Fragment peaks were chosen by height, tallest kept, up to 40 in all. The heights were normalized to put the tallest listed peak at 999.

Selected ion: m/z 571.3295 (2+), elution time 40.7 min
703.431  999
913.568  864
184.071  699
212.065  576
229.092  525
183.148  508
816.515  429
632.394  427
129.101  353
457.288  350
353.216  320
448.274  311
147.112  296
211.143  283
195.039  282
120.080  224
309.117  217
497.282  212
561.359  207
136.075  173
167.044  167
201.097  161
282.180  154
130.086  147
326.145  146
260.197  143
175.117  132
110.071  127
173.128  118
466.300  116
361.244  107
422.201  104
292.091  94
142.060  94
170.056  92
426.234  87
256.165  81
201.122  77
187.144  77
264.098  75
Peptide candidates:
1) NNPLAAISTLK | 99%
Modifications: none | Formula: C50H88N14O16 | Theoretical neutral mass: 1140.6503 Da | Precursor error: -5.1 ppm | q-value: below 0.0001 | Observed mass: 1140.644 Da | Order taken from the database: none
Identified fragments: y7 = 703.431; y9 = 913.568; b2-NH3 = 212.065; b2 = 229.092; int PL-CO = 183.148; y8 = 816.515; y6 = 632.394; y1-H2O = 129.101; y9^2+ = 457.288; int PLAA = 353.216; y4 = 448.274; y1 = 147.112; int PL = 211.143; b3-NH3 = 309.117; y5 = 561.359; a2 = 201.097; int PLA = 282.180; y1-NH3 = 130.086; b3 = 326.145; y2 = 260.197; int IS-CO = 173.128; int PLAAI = 466.300; y3 = 361.244; b4-NH3 = 422.201; int LAA = 256.165; int IS = 201.122

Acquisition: The proteins underwent trypsin digestion. The spectra come from Orbitrap Exploris 480, and fragmentation was by HCD.